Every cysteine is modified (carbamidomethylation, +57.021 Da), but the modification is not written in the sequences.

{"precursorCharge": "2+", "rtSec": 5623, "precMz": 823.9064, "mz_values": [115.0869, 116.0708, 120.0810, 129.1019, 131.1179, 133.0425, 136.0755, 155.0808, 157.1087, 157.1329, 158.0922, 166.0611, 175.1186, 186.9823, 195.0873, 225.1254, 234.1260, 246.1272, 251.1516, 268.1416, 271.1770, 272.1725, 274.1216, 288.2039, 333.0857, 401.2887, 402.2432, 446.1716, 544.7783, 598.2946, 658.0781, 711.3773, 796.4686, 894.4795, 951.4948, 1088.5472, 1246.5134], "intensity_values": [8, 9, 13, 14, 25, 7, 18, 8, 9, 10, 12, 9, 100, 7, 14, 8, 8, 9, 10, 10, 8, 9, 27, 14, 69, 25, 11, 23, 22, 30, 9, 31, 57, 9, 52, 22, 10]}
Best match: ICGDIHGQYSDLLR - 99%
Precursor mass error: +6.1 ppm
Bond coverage: 8 of 13
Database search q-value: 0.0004
Protein match: Serine/threonine-protein phosphatase (CHLRE_06g292550v5, Q9XGU3)
Position in protein: 58-71
Protein's organism: Chlamydomonas reinhardtii
Ion assignments:
y1: 175.12
int. CGD: 333.09
y8: 951.49
b2: 274.12
y3: 401.29
b4: 446.17
y9: 1088.55
y9 2+: 544.78
Imm-Y: 136.08
int. HG: 195.09
y2: 288.20
y1-NH3: 158.09
int. IH: 251.15
b11: 1246.51
y7: 894.48
y1-H2O: 157.11
a2: 246.13
y2-NH3: 271.18
Imm-C(cam): 133.04

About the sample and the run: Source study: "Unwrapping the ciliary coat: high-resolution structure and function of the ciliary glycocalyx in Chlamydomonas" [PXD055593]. The sample material stems from Chlamydomonas reinhardtii. Conditions of this sample: strain: M32; genotype: wild type; material: isolated cilia. Proteins were cut into peptides with trypsin. MS2 spectra: HCD, acquired on Q Exactive HF.